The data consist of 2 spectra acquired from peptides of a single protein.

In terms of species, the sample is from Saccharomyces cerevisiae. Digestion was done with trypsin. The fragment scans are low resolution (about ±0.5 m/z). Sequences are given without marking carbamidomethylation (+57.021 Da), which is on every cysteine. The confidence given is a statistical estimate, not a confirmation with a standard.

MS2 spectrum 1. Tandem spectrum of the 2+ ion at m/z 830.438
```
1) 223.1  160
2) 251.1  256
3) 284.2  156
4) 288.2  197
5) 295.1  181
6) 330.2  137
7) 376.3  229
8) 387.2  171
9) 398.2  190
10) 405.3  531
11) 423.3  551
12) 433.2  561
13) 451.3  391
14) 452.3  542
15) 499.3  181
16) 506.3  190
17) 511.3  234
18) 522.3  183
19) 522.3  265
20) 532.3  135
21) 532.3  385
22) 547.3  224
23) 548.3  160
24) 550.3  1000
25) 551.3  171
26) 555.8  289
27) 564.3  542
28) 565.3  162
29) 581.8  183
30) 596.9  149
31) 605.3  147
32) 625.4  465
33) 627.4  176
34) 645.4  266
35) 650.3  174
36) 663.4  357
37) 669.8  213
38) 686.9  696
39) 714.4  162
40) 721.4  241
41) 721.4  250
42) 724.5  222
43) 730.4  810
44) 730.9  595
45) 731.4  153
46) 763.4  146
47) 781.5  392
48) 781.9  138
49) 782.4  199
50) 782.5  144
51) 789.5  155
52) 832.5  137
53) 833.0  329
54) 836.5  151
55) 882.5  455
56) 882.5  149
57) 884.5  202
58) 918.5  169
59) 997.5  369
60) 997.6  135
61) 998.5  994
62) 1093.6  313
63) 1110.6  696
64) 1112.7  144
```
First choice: VTSYVIDTGVNINHK
Chance of being right: 0.99
Matched peaks:
  550.3 b(5)
  730.4 y(13)++
  686.9 y(12)++
  1110.6 y(10)
  433.2 b(4)-H2O
  423.3 a(4)
  625.4 y(5)
  882.5 y(8)
  781.5 y(7)
  451.3 b(4)
  532.3 b(5)-H2O
  997.5 y(9)
  663.4 b(6)
  555.8 y(10)++
  645.4 b(6)-H2O
  522.3 a(5)
  511.3 y(4)
  724.5 y(6)
  288.2 b(3)
  398.2 y(3)
  499.3 y(9)++
  551.3 b(5) isotope
  918.5 b(9)-H2O
  284.2 y(2)
  605.3 y(11)++

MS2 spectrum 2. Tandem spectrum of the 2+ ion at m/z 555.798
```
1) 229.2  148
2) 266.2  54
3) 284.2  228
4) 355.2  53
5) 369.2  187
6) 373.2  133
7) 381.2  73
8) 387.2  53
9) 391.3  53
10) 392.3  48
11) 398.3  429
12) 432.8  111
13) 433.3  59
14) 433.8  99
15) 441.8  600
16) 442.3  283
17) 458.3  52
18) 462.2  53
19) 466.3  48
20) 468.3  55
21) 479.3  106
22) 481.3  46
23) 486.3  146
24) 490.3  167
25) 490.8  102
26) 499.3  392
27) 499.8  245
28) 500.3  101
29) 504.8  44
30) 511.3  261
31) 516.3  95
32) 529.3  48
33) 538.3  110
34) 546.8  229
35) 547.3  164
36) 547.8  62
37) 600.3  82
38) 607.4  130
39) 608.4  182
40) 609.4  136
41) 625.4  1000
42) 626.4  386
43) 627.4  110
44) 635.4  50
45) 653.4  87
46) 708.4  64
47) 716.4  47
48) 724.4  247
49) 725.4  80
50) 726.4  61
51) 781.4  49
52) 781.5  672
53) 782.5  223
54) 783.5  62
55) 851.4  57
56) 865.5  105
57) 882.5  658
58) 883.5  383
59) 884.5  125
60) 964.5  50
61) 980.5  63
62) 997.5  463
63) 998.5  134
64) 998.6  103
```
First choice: IDTGVNINHK
Chance of being right: 0.99
Matched peaks:
  625.4 y(5)
  781.5 y(7)
  882.5 y(8)
  441.8 y(8)++
  997.5 y(9)
  398.3 y(3)
  499.3 y(9)++
  626.4 y(5) isotope
  883.5 y(8) isotope
  511.3 y(4)
  724.4 y(6)
  546.8 precursor-H2O++
  284.2 y(2)
  782.5 y(7) isotope
  369.2 b(4)-H2O
  608.4 y(5)-NH3
  229.2 b(2)
  486.3 b(5)
  998.5 y(9) isotope
  607.4 y(5)-H2O
  865.5 y(8)-NH3
  600.3 b(6)
  725.4 y(6) isotope
  381.2 y(3)-NH3
  980.5 y(9)-NH3
  468.3 b(5)-H2O
  266.2 y(2)-H2O
  391.3 y(7)++
  387.2 b(4)
  458.3 a(5)
  964.5 b(9)

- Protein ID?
  Cerevisin (PRB1, P09232).

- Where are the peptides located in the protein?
  VTSYVIDTGVNINHK (319-333), IDTGVNINHK (324-333).

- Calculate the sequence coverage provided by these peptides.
  They cover 2% of the protein, 15 of its 635 residues.